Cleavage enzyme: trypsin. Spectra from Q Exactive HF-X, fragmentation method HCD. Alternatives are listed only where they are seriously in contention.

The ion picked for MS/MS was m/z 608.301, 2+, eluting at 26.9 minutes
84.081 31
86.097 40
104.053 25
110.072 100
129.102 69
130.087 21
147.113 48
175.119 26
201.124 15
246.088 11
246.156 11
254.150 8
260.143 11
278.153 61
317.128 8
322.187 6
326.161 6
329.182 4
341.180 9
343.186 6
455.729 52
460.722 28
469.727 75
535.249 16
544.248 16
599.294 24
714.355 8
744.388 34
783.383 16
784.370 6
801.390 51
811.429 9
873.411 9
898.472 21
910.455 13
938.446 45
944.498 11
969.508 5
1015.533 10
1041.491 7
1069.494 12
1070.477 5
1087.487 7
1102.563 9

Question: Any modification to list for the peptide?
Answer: No, none to report.

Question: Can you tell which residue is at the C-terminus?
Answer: K, lysine.

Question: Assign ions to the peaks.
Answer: y1 +K = 147.113, y2 +M = 278.153, y7 = 873.411, b2 +WR = 343.186, b5 +EEL = 714.355, b6 +S = 801.390, b7 +H = 938.446, b7++ = 469.727, b8 +M = 1069.494, b8++ = 535.249, y1-H2O = 129.102, y1-NH3 = 130.087, y2-H2O = 260.143, b2-NH3 = 326.161, b6-H2O = 783.383, b7-H2O++ = 460.722, a7 = 910.455, a8 = 1041.491, p-H2O++ = 599.294, internal-LS = 201.124, immonium K-NH3 = 84.081, immonium L/I = 86.097, immonium M = 104.053, immonium H = 110.072

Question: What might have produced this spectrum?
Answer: WREELSHMK (0.99)

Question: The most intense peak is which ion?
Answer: The ion immonium H accounts for m/z 110.072: the immonium ion of histidine.